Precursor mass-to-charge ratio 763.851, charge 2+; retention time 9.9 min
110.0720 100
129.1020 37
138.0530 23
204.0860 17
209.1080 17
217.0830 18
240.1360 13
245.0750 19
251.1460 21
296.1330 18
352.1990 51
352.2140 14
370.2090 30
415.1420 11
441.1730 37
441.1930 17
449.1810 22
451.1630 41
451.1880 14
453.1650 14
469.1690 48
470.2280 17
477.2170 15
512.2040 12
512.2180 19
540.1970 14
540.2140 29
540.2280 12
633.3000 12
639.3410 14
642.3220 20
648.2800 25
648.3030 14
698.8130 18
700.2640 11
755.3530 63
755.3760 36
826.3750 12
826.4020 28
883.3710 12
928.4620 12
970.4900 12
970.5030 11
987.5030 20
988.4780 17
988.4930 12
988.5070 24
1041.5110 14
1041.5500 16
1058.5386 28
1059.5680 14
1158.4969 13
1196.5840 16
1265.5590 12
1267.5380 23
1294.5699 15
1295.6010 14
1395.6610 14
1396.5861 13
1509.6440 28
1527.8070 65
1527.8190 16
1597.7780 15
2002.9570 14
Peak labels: 370.2090 -> y3, 987.5030 -> y9, 1058.5386 -> y10, 245.0750 -> b2, 469.1690 -> b4, 540.1970 -> b5, 415.1420 -> b8^2, 1294.5699 -> b12, 352.1990 -> y3-H2O, 1041.5110 -> y10-NH3, 633.3000 -> y12-NH3^2, 451.1630 -> b4-H2O, 217.0830 -> a2, 441.1730 -> a4, 110.0720 -> H immonium, 988.5070 -> y9+i
Top hit: DESHAGCEKSLHTL
Assignment confidence: fairly high
Other possibilities: none
PTMs: none | Intensity explained: 34% | Bonds covered: 6 of 13 | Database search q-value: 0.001 | Measured neutral mass: 1525.687 Da | Order not shown by the fragments: D1-E2, S3-H4, G6-E8, K9-L11, T13-L14

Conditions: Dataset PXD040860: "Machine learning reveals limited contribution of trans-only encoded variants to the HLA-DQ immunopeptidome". In terms of species, the sample is from Homo sapiens. Experimental condition: run type: fraction series; strain: IHW09090; material: HLA-homozygous B lymphoblastoid cells; medium: RPMI with 15% fetal bovine serum and sodium pyruvate; extract: HLA-DQ-bound peptides (SPVL3 antibody affinity eluate); fraction: RP-HPLC fraction 17. The workflow contained no protease digestion step. Spectrometer: TripleTOF 5600.